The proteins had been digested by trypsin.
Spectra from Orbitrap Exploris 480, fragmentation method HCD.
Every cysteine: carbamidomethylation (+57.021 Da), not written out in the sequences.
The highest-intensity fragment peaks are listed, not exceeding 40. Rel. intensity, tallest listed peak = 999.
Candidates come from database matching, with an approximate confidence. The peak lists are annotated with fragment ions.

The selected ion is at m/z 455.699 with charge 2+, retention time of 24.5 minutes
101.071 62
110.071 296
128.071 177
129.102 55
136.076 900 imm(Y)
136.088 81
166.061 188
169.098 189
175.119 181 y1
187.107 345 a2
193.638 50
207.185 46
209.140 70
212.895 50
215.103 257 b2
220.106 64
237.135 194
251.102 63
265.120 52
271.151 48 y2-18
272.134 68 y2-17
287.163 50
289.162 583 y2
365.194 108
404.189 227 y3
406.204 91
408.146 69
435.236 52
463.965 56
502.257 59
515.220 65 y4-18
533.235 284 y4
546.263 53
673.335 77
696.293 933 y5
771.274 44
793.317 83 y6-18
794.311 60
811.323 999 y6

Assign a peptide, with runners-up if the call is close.
1. VDYEDNR | 0.99

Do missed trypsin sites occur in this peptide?
The peptide contains none.

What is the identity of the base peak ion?
m/z 811.323 is due to y6, that is, the last 6 residues (DYEDNR), charge 1+.

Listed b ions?
b2.

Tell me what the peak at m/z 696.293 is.
The signal at m/z 696.293 is annotated y5: the last 5 residues (YEDNR), charge 1+.